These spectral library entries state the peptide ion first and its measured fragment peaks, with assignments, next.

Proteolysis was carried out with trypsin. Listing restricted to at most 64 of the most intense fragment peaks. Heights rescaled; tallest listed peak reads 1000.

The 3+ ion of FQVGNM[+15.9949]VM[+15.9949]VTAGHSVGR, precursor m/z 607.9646
234.110=12
243.088=14
276.135=18 (b2)
352.200=19
356.192=16
358.193=13
374.184=12
375.199=12 (b3)
400.715=30
404.877=13
418.170=13 (int VGNM[+15.9949])
418.239=16 (y4)
443.236=13
447.231=13
474.255=25
489.246=18
510.601=12
512.200=14
515.764=23 (y10++)
527.265=12
548.185=15
553.790=21
566.803=12
568.816=14
575.279=14
575.779=18
575.838=24
598.667=14
603.303=14
612.314=47 (y6)
647.303=19
661.344=14
677.347=24
678.372=15
683.357=115 (y7)
691.360=15
692.846=39
710.386=13
716.844=12
732.878=12
751.912=13
757.332=13
766.381=31 (y8-H2O)
773.874=27 (y15++)
774.362=12 (b7-H2O)
778.417=34
784.399=152 (y8)
794.363=16
799.428=117
810.405=13
829.406=16 (y16-NH3++)
883.463=145 (y9)
939.509=30
949.522=15
966.497=64
976.495=27
1030.505=36 (y10)
1065.562=26
1129.573=13 (y11)
1150.620=1000
1447.675=37 (y14)
1482.752=62
1521.781=18
1530.720=32
Confidence: 0.99

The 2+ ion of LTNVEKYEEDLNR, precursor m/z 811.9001
329.185=30 (b3)
400.255=45
402.252=26 (y3)
406.146=24
428.182=29
453.245=18
517.277=41 (y4)
529.307=47
539.282=33 (b5-H2O)
553.203=19
572.239=28
589.852=45
590.746=17
621.811=10
645.353=21
646.316=29 (y5)
647.812=35 (y10++)
666.285=23
667.829=36 (b11++)
685.394=19 (b6)
695.628=17
704.836=37 (y11++)
704.874=38
724.942=17
755.866=47
756.452=34
760.865=38
761.357=32
775.374=35
776.416=28
802.402=90
803.895=45
813.734=17
815.435=15
817.353=21
817.384=18
817.622=19
831.442=30
912.464=27
921.395=54 (y7-NH3)
929.349=15
930.458=39
938.414=25 (y7)
939.426=134
1004.971=37
1066.507=82 (y8)
1066.540=31
1114.571=14
1195.558=69 (y9)
1294.614=25 (y10)
1622.810=1000 (precursor)
1624.818=93
Confidence: 0.90

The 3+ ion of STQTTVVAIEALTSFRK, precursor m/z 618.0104
266.142=93
284.159=119 (int TTV-H2O)
288.156=114
302.168=114 (int TTV)
313.148=104
315.173=83
331.157=175
359.192=101
383.255=87
386.198=85
386.724=86
402.227=126
418.570=90
421.559=210
427.183=105
455.267=122
458.237=96
466.226=110
483.224=194
485.279=82
496.257=116
510.262=91
523.240=96
533.310=149
537.323=223 (y4)
549.980=116
554.287=156
565.265=130
585.354=98
638.359=260 (y5)
663.333=77
664.341=77
667.393=100 (y12++)
676.377=106
694.385=132
696.401=81
713.613=96
718.407=116
734.425=227 (y6-NH3)
751.443=318 (y6)
752.465=83
768.937=95
801.955=106
804.461=78 (y7-H2O)
822.450=213
822.475=671 (y7)
823.425=201
830.443=113
833.480=88
833.972=108
951.518=1000 (y8)
989.523=113
1064.561=109
1064.626=127 (y9)
1065.613=153
1103.604=81
1107.631=83
1126.525=94
1135.619=83
1135.655=147 (y10)
1190.680=78
1234.721=459 (y11)
1645.897=365 (y15-H2O)
1711.900=265
Confidence: 0.99

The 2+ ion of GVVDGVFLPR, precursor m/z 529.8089
255.153=149
263.133=22
272.130=48
272.175=58 (y2)
347.192=33
365.195=28
368.239=16
383.218=27
385.258=103 (y3)
389.257=20
407.768=28
419.187=30
426.235=30
444.282=22
457.291=32
462.142=25
465.231=27
484.278=27
487.254=18
490.274=26
501.261=19
517.277=35
517.348=21
518.263=22
532.328=174 (y4)
532.337=174
532.389=27
534.319=19
553.247=20
557.288=15
559.251=26
591.297=16
631.320=21
631.393=47 (y5)
641.377=33
653.367=16
657.361=38
658.372=26
670.358=28
676.314=24
687.903=14
688.417=847 (y6)
688.474=27
690.261=29
691.396=20
704.425=27
727.341=30
730.335=14
744.339=31
785.441=19 (y7-H2O)
786.429=34 (y7-NH3)
789.383=24
803.440=1000 (y7)
804.380=38
804.410=25
823.408=24
856.519=32
868.457=25
884.498=22 (b9)
885.504=26
889.442=30
902.507=283 (y8)
902.683=14
904.494=27
Confidence: 0.99

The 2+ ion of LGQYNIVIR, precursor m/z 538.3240
228.167=14
244.222=15
247.118=16
265.142=20
271.186=22
280.117=27
288.211=16
297.111=17
299.179=51
304.138=30
353.247=20
361.158=14
370.249=29 (y3-NH3)
387.278=124 (y3)
389.157=40
390.151=31
391.203=55
419.232=17
429.163=16
434.251=15
444.259=20
445.728=16
446.172=41
455.750=16
471.200=17
474.237=36
481.280=16
482.382=18
483.332=36 (y4-NH3)
500.360=303 (y4)
507.301=24
510.346=31
513.260=18
542.236=40
559.261=21 (b5-NH3)
573.322=16
576.281=28 (b5)
577.275=28
580.352=21
597.377=81 (y5-NH3)
597.404=19
614.399=762 (y5)
624.388=19
625.368=87
641.296=26
670.338=18
670.366=20
672.328=15 (b6-NH3)
710.457=29
716.452=17
767.474=37
777.464=1000 (y6)
788.430=20 (b7)
817.451=15
867.535=15
888.486=83
888.499=63 (y7-NH3)
905.519=249 (y7)
927.504=24
928.508=33
929.496=68
945.516=237 (y8-NH3)
962.542=861 (y8)
962.578=22
Confidence: 0.99